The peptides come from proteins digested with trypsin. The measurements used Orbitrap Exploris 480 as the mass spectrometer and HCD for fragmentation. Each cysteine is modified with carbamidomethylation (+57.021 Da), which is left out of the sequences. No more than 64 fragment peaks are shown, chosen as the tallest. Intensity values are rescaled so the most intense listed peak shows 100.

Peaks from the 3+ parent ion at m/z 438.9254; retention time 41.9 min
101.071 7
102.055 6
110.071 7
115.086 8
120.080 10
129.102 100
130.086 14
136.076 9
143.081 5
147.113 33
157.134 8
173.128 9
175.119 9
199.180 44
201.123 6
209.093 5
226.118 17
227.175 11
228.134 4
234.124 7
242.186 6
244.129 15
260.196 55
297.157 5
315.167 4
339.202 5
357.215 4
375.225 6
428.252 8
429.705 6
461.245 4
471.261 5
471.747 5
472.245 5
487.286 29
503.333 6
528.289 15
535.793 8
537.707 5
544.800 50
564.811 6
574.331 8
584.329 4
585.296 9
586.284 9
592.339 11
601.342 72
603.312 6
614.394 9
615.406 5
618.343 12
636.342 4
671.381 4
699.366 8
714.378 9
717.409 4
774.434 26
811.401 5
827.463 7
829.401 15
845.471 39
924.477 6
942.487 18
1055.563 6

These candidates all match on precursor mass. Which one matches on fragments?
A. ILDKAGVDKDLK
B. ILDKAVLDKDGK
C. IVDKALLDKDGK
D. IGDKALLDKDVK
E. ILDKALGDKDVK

Candidate A. A count of matched b and y ions gives 13 for A, 7 for B, 2 for C, 3 for D and 7 for E.

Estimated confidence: 99%
Explained peaks:
y1 147.113
y2 260.196
y3 375.225
y5 618.343
y6 717.409
y7 774.434
y8 845.471
y9^2 487.286
y10^2 544.800
y11^2 601.342
b2 227.175
b10 1055.563
b10^2 528.289
y1-H2O 129.102
y1-NH3 130.086
y2-H2O 242.186
y3-H2O 357.215
y8-H2O 827.463
y10-H2O^2 535.793
y11-H2O^2 592.339
a2 199.180
AGV internal 228.134
DK internal 244.129
DKA internal 315.167
LDKA internal 428.252